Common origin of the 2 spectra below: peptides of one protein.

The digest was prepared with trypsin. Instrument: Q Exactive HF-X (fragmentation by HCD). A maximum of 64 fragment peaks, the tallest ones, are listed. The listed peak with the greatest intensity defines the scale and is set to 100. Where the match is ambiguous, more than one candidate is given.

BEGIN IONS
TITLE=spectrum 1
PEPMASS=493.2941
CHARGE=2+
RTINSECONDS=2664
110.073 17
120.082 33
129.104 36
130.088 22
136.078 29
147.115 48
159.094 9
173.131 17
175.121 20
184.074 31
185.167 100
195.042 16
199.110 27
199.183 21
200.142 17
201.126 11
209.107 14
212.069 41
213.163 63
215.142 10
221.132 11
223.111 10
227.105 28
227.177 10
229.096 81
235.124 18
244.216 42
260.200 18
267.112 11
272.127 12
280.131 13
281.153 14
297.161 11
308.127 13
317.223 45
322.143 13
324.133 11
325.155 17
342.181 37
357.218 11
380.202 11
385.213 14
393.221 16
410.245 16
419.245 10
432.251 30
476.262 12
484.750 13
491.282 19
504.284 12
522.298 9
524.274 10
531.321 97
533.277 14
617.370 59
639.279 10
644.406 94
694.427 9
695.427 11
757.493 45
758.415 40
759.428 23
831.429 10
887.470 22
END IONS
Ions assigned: y5 531.321 | y6 644.406 | b2 229.096 | y1 147.115 | y3 317.223 | y7 757.493 | b2-NH3 212.069 | b3 342.181 | y1-H2O 129.104 | y4 432.251 | y1-NH3 130.088 | y2 260.200 | b3-NH3 325.155 | IVDG internal 385.213 | VDG internal 272.127
Candidate: NNLIVDGIK (99%)

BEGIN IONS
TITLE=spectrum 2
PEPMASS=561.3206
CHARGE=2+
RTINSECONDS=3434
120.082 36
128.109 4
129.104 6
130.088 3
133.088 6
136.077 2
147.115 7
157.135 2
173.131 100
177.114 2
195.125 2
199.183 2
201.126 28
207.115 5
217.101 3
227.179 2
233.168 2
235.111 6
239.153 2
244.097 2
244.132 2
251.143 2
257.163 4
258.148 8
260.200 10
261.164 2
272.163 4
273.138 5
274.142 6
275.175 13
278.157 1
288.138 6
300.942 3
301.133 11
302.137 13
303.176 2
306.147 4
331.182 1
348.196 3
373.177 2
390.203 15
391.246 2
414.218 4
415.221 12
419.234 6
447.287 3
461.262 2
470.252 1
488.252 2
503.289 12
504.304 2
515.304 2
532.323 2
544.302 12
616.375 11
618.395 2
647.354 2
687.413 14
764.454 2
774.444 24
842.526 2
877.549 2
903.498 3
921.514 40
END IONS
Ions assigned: a2 173.131 | y8 921.514 | imm(F) 120.082 | b2 201.126 | y7 774.444 | y3 390.203 | y6 687.413 | y2 275.175 | y4 503.289 | y5 616.375 | y2-NH3 258.148 | y1 147.115 | FSA-H2O internal 288.138 | y1-H2O 129.104 | FS internal 235.111 | IFSA internal 419.234 | FS-CO internal 207.115 | y2-H2O 257.163 | FSA internal 306.147 | SAL internal 272.163 | FS-H2O internal 217.101 | b3 348.196 | y1-NH3 130.088 | y8-H2O 903.498 | b5-H2O 488.252 | LI internal 227.179 | LI-CO internal 199.183 | IF internal 261.164 | y3-NH3 373.177 | IF-CO internal 233.168 | y8++ 461.262 | DQ internal 244.097
Candidate: SIFSALIDQK (99%)

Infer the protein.
Peptidase (C122C_0848, A0A9Q3XTM2, Leuconostoc gasicomitatum).

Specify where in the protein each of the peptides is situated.
NNLIVDGIK (7-15), SIFSALIDQK (325-334).

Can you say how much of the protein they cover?
5% of the sequence (19 out of 384 residues).